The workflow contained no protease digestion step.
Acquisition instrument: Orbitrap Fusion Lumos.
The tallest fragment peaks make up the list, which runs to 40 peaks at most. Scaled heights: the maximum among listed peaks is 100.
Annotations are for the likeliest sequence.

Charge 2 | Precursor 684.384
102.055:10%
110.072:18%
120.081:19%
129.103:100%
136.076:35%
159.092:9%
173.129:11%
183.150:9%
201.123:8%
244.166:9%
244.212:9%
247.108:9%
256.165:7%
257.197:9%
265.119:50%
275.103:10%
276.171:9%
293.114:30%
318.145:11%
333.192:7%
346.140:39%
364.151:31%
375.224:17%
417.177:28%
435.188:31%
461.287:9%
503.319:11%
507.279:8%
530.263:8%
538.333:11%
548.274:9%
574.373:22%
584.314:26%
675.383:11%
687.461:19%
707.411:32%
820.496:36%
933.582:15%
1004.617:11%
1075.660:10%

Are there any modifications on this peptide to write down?
No modification to report.

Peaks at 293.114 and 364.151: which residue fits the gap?
Between the peaks lies a gap of 71.037, matching alanine (A), for which the residue mass is 71.037.

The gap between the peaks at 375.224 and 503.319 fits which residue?
Taking the difference yields 128.095, in agreement with lysine (K), residue mass 128.095.

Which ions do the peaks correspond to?
375.224 (y3) | 503.319 (y4) | 707.411 (y6) | 820.496 (y7) | 933.582 (y8) | 1004.617 (y9) | 1075.660 (y10) | 538.333 (y10 2+) | 293.114 (b2) | 364.151 (b3) | 435.188 (b4) | 548.274 (b5) | 275.103 (b2-H2O) | 346.140 (b3-H2O) | 417.177 (b4-H2O) | 530.263 (b5-H2O) | 102.055 (a1) | 265.119 (a2) | 675.383 (p-H2O 2+) | 256.165 (int(AAI)) | 257.197 (int(KK)) | 276.171 (int(FK)) | 333.192 (int(GFK)) | 461.287 (int(GFKK)) | 120.081 (immonium F) | 136.076 (immonium Y)

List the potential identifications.
EYAAIIGFKKLD
Posterior probability: 99%
Other possibilities: none in contention

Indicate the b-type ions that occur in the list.
b2, b3, b4 and b5.